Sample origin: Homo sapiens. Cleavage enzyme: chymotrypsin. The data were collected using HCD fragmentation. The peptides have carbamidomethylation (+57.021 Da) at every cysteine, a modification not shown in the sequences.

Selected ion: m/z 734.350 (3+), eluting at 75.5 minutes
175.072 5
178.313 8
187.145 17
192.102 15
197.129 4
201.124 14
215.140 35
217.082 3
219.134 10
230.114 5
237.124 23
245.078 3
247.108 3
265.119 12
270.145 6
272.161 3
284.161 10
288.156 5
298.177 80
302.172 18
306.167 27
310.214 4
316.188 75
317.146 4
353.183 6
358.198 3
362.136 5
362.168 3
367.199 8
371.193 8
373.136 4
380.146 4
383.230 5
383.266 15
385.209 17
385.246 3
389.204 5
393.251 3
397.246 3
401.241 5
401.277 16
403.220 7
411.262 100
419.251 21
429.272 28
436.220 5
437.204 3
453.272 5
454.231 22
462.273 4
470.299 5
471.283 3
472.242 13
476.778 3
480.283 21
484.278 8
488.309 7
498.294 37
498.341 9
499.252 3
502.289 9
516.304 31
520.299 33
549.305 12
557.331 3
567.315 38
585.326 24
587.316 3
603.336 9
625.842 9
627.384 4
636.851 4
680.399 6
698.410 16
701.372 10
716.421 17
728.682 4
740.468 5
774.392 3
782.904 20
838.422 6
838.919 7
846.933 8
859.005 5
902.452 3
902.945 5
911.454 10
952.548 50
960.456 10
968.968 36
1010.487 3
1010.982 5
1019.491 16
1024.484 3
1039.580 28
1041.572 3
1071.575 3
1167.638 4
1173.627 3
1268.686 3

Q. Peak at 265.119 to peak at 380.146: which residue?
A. The spacing of 115.027 matches aspartate (D), whose residue mass is 115.027.

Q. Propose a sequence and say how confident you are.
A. YTDEQYEVIERVDKATGAN
Estimated confidence: very high

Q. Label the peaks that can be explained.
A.
362.168  y(4)
1173.627  y(11)
587.316  y(11)^2
636.851  y(12)^2
701.372  y(13)^2
782.904  y(14)^2
846.933  y(15)^2
911.454  y(16)^2
968.968  y(17)^2
1019.491  y(18)^2
265.119  b(2)
380.146  b(3)
774.392  y(14)-NH3^2
838.422  y(15)-NH3^2
902.452  y(16)-H2O^2
902.945  y(16)-NH3^2
960.456  y(17)-NH3^2
1010.487  y(18)-H2O^2
1010.982  y(18)-NH3^2
247.108  b(2)-H2O
362.136  b(3)-H2O
237.124  a(2)
728.682  p-NH3^3
838.919  y(15)-NH3^2 iso1

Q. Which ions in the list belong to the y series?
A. y4, y11, y12, y13, y14, y15, y16, y17 and y18.